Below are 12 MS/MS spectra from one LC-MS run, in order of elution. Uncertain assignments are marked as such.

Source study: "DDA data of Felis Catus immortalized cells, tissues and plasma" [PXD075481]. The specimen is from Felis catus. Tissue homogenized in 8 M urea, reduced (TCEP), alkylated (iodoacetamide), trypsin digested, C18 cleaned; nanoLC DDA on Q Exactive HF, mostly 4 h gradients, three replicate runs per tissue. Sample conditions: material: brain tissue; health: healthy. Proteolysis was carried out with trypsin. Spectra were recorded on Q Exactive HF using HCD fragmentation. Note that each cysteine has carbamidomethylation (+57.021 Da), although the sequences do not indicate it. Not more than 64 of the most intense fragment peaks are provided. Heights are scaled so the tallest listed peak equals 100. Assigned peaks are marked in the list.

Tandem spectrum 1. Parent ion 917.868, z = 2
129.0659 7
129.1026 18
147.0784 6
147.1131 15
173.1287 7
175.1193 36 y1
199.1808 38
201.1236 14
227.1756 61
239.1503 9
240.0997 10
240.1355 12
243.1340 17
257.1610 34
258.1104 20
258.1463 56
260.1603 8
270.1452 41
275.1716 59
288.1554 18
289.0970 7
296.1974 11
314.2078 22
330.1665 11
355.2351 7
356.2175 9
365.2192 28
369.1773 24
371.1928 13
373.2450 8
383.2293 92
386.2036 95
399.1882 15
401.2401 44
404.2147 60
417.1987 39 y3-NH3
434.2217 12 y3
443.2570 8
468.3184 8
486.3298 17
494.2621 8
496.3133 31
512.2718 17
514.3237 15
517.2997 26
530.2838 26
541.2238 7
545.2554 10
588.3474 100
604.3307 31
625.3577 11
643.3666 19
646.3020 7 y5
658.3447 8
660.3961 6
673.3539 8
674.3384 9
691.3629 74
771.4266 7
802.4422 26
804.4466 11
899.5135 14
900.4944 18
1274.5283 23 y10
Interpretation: SGQCQPQDQCPDVCR
Certainty: probable
Alternatives: -
Monoisotopic mass: 1833.7193 Da; Intensity explained: 8%; Backbone bonds with an ion: 4 of 14

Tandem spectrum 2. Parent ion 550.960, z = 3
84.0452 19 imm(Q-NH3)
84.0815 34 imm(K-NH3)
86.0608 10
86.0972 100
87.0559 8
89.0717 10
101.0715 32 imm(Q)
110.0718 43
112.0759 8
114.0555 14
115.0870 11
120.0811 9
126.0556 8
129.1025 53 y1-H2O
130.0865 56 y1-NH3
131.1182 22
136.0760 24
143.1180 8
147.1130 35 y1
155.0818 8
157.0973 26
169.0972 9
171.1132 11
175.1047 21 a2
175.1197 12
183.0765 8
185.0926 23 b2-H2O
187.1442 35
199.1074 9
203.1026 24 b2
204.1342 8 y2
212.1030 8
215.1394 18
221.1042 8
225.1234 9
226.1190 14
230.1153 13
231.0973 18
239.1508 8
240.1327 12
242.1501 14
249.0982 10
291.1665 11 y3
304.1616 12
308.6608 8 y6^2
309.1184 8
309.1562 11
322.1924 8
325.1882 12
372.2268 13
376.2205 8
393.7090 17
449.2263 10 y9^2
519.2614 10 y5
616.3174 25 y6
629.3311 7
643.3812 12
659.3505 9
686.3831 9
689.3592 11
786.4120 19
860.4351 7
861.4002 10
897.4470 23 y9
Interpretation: TTPPTQKPPSPPMSGK
Certainty: probable
Alternatives: -
Monoisotopic mass: 1649.8447 Da; Intensity explained: 36%; Backbone bonds with an ion: 7 of 15

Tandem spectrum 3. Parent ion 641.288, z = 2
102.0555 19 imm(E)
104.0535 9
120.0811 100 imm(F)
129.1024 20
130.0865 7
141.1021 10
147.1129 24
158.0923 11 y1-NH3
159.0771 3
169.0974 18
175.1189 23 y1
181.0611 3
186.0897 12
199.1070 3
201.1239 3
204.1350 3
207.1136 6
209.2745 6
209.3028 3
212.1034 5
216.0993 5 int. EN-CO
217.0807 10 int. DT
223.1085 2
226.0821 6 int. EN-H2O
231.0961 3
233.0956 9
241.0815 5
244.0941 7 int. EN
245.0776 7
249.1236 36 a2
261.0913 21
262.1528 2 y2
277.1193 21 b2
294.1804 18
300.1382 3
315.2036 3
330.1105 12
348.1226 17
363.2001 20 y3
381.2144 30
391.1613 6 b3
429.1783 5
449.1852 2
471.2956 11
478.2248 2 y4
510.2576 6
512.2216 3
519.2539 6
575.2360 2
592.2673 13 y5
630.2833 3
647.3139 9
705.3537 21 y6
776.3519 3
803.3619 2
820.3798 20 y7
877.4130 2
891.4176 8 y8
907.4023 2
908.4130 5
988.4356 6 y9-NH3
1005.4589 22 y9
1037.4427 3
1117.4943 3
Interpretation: FENADLNDTSR
Certainty: secure
Alternatives: -
Monoisotopic mass: 1280.5633 Da; Intensity explained: 52%; Backbone bonds with an ion: 9 of 10

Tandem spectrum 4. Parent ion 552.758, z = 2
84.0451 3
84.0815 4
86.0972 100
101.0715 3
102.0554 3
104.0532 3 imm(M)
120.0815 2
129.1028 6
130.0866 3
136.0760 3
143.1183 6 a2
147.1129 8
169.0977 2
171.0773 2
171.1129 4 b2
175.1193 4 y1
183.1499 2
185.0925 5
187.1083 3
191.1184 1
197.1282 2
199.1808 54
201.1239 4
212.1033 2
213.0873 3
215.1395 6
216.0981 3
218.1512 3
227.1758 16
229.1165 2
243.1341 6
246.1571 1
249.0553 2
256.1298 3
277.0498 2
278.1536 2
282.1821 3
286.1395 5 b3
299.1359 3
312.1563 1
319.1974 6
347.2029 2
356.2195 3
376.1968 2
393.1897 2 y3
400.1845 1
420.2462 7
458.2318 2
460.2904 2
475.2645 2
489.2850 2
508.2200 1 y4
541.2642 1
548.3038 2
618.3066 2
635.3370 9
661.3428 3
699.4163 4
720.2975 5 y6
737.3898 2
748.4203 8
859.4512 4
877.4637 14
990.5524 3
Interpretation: AVDVPDDMSR
Certainty: probable
Alternatives: -
Monoisotopic mass: 1103.4917 Da; Intensity explained: 8%; Backbone bonds with an ion: 6 of 9
Probable co-eluting peptide: IIELSQTTAK, 2+, precursor 552.32. Ions: y1 (147.1129), y2 (218.1512), b2 (227.1758), y3 (319.1974), b3 (356.2195), y4 (420.2462), y5 (548.3038), y6 (635.3370), y7 (748.4203), y8 (877.4637), y9 (990.5524)

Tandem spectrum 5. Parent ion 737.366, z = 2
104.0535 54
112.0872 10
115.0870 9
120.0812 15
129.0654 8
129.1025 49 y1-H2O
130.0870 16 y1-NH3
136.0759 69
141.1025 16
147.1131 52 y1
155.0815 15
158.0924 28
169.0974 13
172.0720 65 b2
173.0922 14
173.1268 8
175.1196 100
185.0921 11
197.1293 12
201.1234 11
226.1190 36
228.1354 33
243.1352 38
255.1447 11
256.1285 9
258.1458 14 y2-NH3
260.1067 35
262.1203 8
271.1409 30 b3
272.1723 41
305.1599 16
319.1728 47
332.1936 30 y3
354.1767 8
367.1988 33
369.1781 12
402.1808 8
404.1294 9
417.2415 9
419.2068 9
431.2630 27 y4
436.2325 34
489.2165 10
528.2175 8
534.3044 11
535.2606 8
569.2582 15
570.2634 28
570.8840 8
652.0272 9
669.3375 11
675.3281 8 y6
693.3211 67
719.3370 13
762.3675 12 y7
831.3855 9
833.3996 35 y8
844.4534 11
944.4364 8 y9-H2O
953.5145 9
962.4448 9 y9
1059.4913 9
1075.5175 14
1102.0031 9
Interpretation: GNVQLEASEDVGQK
Certainty: secure
Alternatives: -
Monoisotopic mass: 1472.7107 Da; Intensity explained: 25%; Backbone bonds with an ion: 9 of 13

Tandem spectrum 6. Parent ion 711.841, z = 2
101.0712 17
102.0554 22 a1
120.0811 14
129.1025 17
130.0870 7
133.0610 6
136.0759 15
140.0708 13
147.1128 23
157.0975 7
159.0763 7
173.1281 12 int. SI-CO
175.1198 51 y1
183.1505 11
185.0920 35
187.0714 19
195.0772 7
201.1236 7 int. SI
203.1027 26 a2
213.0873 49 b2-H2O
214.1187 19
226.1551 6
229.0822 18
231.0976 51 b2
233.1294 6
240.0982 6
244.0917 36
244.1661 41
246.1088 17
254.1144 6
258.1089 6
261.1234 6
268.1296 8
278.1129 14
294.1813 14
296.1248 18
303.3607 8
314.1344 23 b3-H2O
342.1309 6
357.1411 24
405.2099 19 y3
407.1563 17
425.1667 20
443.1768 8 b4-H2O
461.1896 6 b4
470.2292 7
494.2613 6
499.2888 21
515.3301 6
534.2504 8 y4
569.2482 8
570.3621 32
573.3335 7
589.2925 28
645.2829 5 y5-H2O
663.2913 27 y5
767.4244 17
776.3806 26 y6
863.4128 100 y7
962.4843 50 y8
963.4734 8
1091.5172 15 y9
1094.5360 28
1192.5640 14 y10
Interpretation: ETTEVSIEETER
Certainty: secure
Alternatives: -
Monoisotopic mass: 1421.6522 Da; Intensity explained: 44%; Backbone bonds with an ion: 9 of 11

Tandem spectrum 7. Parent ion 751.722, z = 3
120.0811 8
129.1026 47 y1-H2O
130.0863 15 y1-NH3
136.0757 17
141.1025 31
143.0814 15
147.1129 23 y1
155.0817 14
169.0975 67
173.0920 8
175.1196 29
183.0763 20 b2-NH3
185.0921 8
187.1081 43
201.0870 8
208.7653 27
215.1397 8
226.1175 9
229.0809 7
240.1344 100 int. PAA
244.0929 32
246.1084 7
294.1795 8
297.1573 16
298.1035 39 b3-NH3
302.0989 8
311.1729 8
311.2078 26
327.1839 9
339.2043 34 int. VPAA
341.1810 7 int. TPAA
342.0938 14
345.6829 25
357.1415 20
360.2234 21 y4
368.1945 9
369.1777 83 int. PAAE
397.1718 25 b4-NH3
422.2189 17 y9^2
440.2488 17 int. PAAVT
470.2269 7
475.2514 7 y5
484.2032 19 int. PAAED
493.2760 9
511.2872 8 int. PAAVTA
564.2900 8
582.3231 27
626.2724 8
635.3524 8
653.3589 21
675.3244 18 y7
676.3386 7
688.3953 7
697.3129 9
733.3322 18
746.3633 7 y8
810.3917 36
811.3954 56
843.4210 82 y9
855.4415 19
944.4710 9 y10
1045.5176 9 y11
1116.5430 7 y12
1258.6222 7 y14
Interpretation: QADVPAAVTAAAAATTPAAEDAAAK
Certainty: probable
Alternatives: -
Monoisotopic mass: 2252.1285 Da; Intensity explained: 46%; Backbone bonds with an ion: 10 of 24

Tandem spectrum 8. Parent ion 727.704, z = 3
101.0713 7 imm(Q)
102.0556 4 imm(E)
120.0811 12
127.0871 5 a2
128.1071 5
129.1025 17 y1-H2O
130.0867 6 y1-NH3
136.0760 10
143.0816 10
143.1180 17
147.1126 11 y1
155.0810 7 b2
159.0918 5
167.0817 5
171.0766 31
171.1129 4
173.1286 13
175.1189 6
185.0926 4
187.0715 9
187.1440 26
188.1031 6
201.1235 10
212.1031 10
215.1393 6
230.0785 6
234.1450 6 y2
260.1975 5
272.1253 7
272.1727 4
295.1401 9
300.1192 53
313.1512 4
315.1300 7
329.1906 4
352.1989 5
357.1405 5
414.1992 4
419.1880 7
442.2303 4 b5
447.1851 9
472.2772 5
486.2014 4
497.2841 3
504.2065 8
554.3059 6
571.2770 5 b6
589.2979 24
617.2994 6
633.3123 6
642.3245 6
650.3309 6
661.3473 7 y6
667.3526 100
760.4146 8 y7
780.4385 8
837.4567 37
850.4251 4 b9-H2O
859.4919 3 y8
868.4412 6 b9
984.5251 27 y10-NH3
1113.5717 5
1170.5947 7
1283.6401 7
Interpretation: GPSSLEPSIPNTAAVVGEQISK
Certainty: probable
Alternatives: -
Monoisotopic mass: 2180.1325 Da; Intensity explained: 19%; Backbone bonds with an ion: 9 of 21

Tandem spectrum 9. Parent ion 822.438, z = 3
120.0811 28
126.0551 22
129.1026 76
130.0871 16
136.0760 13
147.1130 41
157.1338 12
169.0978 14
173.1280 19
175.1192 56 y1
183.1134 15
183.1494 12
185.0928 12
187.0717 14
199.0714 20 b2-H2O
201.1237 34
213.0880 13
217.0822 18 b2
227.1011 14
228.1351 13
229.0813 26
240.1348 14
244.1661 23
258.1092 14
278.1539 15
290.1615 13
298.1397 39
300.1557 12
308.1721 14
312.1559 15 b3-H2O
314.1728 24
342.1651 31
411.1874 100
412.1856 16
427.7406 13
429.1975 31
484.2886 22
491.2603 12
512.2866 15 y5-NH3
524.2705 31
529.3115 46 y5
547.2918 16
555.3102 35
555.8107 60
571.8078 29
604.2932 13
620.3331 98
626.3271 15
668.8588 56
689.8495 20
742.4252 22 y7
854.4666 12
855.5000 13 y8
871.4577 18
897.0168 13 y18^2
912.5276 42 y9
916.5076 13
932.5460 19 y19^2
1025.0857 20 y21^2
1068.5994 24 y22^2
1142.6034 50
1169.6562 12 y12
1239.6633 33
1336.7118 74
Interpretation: ESLSGQAASRPLVASVGLNVPASVR
Certainty: probable
Alternatives: -
Monoisotopic mass: 2464.3398 Da; Intensity explained: 20%; Backbone bonds with an ion: 11 of 24

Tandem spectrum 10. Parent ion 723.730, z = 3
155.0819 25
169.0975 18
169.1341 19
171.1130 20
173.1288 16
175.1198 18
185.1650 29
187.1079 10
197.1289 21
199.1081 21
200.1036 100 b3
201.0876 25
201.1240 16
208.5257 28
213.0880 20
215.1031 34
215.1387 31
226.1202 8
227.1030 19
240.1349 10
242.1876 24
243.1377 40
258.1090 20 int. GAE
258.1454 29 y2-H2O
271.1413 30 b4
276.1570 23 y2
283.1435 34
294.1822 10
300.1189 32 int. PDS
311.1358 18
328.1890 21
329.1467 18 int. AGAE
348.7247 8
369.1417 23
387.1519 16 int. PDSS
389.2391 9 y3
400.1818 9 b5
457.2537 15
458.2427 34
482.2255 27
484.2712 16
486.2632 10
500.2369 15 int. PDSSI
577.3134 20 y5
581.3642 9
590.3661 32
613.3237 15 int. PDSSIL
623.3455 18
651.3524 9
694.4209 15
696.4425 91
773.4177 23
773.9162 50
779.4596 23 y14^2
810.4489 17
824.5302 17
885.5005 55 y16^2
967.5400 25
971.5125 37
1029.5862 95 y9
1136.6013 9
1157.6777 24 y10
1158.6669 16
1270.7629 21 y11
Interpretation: AAGAEPDSSILKPELLSTIEK
Certainty: secure
Alternatives: -
Monoisotopic mass: 2168.1576 Da; Intensity explained: 35%; Backbone bonds with an ion: 10 of 20

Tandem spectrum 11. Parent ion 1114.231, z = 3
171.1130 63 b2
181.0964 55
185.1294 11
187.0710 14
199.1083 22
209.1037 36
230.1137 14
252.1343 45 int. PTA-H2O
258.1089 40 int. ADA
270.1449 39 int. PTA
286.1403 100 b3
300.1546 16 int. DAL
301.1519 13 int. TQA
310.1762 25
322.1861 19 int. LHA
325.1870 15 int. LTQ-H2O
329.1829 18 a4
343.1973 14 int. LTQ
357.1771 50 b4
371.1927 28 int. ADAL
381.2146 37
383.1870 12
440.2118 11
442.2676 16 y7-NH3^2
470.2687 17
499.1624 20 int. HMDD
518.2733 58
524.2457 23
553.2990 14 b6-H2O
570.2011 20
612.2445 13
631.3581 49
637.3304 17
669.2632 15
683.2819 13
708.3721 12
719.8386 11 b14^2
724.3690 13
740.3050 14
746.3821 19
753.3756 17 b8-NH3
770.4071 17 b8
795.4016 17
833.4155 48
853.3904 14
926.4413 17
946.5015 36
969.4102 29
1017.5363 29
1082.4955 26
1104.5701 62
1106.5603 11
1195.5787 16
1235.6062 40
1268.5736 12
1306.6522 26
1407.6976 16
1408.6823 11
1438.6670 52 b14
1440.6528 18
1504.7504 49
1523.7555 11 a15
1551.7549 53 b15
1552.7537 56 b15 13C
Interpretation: VADALTQAVAHMDDLPTAM(ox)SALSDLHAYKLR
Certainty: uncertain
Alternatives: -

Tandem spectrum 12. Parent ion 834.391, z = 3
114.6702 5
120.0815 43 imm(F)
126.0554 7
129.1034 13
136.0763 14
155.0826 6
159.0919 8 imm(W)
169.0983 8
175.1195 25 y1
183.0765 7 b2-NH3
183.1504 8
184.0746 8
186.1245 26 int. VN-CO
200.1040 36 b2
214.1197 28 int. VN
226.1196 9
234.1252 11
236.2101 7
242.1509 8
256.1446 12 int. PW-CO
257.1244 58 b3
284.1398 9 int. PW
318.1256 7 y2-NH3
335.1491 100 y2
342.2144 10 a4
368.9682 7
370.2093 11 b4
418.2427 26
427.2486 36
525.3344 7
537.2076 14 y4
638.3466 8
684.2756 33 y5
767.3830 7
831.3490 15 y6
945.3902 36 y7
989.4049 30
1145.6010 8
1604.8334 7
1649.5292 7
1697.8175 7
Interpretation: AQGLPWSCTIEDVVNFFSDCR
Certainty: probable
Alternatives: -
Monoisotopic mass: 2500.1151 Da; Intensity explained: 65%; Backbone bonds with an ion: 9 of 20